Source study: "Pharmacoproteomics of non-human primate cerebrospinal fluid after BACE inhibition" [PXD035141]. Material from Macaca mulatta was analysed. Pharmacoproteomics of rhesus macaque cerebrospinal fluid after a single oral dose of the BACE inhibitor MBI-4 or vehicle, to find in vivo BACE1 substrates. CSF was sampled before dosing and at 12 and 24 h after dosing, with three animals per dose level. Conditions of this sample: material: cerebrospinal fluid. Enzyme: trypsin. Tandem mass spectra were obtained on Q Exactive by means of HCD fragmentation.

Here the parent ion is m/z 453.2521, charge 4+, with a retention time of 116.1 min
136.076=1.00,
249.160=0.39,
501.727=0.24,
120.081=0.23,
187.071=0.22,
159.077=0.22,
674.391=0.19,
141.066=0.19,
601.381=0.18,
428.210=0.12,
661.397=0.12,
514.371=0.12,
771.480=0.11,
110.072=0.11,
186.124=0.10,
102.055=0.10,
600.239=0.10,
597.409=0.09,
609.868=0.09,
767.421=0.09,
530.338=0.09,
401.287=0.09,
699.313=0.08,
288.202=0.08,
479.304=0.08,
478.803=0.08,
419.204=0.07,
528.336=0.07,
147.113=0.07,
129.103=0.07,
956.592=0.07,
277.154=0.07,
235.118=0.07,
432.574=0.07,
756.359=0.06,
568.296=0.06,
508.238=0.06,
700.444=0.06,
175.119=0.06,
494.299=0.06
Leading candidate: YLGEEYVK[Carbamidomethyl]AVANLRK 90%
Elemental formula: C82H132N22O24 | Precursor mass error: +0.4 ppm | Backbone bonds with an ion: 10 of 14
Ions assigned:
102.06 immonium E
129.10 y1-H2O+
136.08 immonium Y
147.11 y1+
159.08 int(GE-CO)
187.07 int(GE)
249.16 a2+
277.15 b2+
478.80 y8++
479.30 y8++ 13C
528.34 y9++
530.34 y4+
601.38 y5+
609.87 y10++
674.39 y11++
700.44 y6+
767.42 y13++
771.48 y7+
956.59 y8+